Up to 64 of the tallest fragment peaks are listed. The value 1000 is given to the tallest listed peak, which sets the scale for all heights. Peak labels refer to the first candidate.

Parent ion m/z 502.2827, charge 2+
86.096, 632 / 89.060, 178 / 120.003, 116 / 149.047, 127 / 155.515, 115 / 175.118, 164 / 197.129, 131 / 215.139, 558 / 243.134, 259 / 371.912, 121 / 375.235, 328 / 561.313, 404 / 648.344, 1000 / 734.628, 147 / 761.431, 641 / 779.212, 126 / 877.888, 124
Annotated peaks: y1 +R at 175.118, y3 +LS at 375.235, y4 +W at 561.313, y5 +S at 648.344, y6 +L at 761.431, b2 +EL at 243.134, a2 at 215.139, Imm-L/I at 86.096
Candidate: ELLSWLSR, 0.99
PTMs: none | Molecular formula: C46H74N12O13 | Share of listed intensity explained: 77% | Cleavages seen: 5 of 7 | Measured neutral mass: 1002.551 Da

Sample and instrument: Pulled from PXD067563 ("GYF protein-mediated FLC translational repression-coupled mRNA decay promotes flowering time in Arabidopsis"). The analysed material came from Arabidopsis thaliana. GFP-Trap immunoprecipitation followed by mass spectrometry was used to identify proteins interacting with the GYF1 protein, which regulates FLC mRNA decay and translation and thereby flowering time in Arabidopsis. One-week-old gyf-1 seedlings complemented with pGYF1-GYF1-GFP were compared with wild-type seedlings lacking the GFP fusion, which served as a background control. Sample details: material: seedlings; time: 1 week old; genotype: gyf-1 complemented with pGYF1-GYF1-GFP; treatment: GFP-Trap pull-down; extract: GFP-Trap immunoprecipitate, on-bead digest. Enzymatic digestion was performed using trypsin. Measured on Orbitrap Eclipse (HCD).